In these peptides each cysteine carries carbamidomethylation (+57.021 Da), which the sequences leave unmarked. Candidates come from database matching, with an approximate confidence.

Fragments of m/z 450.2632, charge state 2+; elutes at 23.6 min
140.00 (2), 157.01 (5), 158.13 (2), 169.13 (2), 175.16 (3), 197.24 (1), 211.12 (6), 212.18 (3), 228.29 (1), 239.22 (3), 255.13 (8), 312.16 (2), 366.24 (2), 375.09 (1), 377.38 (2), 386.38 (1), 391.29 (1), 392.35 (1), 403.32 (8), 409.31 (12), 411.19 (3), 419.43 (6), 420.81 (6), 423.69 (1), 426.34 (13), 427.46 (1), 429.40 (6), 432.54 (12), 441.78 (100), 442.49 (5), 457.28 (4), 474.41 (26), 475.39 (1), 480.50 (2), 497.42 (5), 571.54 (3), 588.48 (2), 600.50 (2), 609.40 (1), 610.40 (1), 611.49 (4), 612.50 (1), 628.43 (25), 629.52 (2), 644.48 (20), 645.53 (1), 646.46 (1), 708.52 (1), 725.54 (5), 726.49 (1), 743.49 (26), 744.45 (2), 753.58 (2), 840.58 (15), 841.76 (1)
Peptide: RVFAPGPR (very high)
Theoretical neutral mass: 898.5137 Da
Precursor error: -2.1 ppm
Backbone bonds with an ion: 7 of 7
Protein's organism: Rhizobium johnstonii
Ion assignments: 175.16 y1+, 426.34 y4+, 497.42 y5+, 644.48 y6+, 743.49 y7+, 403.32 b3+, 474.41 b4+, 571.54 b5+, 628.43 b6+, 725.54 b7+, 409.31 y4-NH3+, 239.22 b2-NH3+, 457.28 b4-NH3+, 611.49 b6-NH3+, 600.50 a6+, 427.46 y4+ 13C, 475.39 b4+ 13C, 612.50 b6-NH3+ 13C, 629.52 b6+ 13C, 645.53 y6+ 13C, 744.45 y7+ 13C

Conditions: The sample was taken from Rhizobium johnstonii 3841. The sample: strain: 3841; material: bacterial cells (nodule bacteroids mixed with free-living cells); mix: unlabelled pea nodule bacteroids vs 15N-labelled free-living cells (AMS with succinate). Proteins were proteolysed with trypsin. The peptide ions were fragmented by CID; the mass spectrometer was LTQ Orbitrap. Fragments were measured at unit resolution, so match them within 0.5 m/z.